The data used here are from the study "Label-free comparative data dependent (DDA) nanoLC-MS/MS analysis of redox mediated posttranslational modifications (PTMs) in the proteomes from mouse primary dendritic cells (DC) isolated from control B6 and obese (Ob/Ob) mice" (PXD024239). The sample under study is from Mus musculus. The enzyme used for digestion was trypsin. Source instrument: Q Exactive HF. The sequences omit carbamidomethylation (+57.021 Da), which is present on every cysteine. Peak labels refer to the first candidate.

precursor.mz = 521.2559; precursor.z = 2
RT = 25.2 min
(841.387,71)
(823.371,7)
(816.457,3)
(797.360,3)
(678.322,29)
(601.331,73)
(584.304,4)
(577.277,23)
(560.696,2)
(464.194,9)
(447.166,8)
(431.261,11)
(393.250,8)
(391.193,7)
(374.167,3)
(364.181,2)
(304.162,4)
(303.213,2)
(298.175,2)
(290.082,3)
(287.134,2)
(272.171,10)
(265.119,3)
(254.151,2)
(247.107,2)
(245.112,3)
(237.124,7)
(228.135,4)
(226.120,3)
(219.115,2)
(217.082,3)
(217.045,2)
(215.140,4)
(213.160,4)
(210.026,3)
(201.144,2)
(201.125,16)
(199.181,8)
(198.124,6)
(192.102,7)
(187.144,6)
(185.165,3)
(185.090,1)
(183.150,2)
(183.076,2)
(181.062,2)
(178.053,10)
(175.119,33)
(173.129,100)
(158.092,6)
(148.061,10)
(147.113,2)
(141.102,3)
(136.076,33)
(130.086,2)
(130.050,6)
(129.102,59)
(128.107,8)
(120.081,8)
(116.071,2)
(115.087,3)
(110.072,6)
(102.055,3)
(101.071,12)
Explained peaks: y1 +R (175.119) | y2 +E (304.162) | y3 +C (464.194) | y4 +L (577.277) | y5 +T (678.322) | y6 +Y (841.387) | b2 +TV (201.125) | y1-NH3 (158.092) | y2-NH3 (287.134) | y3-NH3 (447.166) | y6-H2O (823.371) | a2 (173.129) | int(TL-CO) (187.144) | int(TL) (215.140) | int(YT-CO) (237.124) | int(YT-H2O) (247.107) | int(YT) (265.119) | int(CE) (290.082) | imm(E) (102.055) | imm(Y) (136.076)
Top candidate: TVYTLCER (prob. 99%)
Modifications: only the fixed ones
Bond coverage: 6 of 7
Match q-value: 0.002
Neutral mass: 1040.497 Da
Cleavage: one end was not made by the enzyme